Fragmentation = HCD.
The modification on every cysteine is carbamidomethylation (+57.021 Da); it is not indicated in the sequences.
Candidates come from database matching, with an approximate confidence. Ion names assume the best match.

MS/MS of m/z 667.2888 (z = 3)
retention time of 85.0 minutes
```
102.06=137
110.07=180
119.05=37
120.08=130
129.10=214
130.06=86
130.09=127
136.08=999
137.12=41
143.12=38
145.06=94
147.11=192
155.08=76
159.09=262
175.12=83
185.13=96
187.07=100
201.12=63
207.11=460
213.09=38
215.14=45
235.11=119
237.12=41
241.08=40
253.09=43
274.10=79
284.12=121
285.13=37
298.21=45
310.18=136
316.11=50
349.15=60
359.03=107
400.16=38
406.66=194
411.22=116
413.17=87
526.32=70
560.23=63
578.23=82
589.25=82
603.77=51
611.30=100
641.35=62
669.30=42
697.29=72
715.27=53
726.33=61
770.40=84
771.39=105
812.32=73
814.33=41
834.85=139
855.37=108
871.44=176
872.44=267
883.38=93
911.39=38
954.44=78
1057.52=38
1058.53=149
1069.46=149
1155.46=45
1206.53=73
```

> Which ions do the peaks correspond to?
147.11 is y1 +K, 310.18 is y2 +Y, 411.22 is y3 +T, 611.30 is y5 +AE, 726.33 is y6 +D, 855.37 is y7 +E, 954.44 is y8 +V, 1069.46 is y9 +D, 1206.53 is y10 +H, 603.77 is y10++, 834.85 is y14++, 883.38 is y15++ +P, 589.25 is y15+++, 235.11 is b2 +YA, 129.10 is y1-H2O, 130.09 is y1-NH3, 207.11 is a2, 155.08 is internal-PG, 187.07 is internal-GE, 253.09 is internal-HD, 284.12 is internal-PGE, 285.13 is internal-FH, 316.11 is internal-GEE, 400.16 is internal-FHD, 413.17 is internal-PGEE, 560.23 is internal-PGEEF, 697.29 is internal-PGEEFH, 102.06 is imm. E, 110.07 is imm. H, 120.08 is imm. F, 136.08 is imm. Y

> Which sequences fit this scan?
YAPGEEFHDVEDAETYK
Confidence: near certain, 99%
Other possibilities: nothing close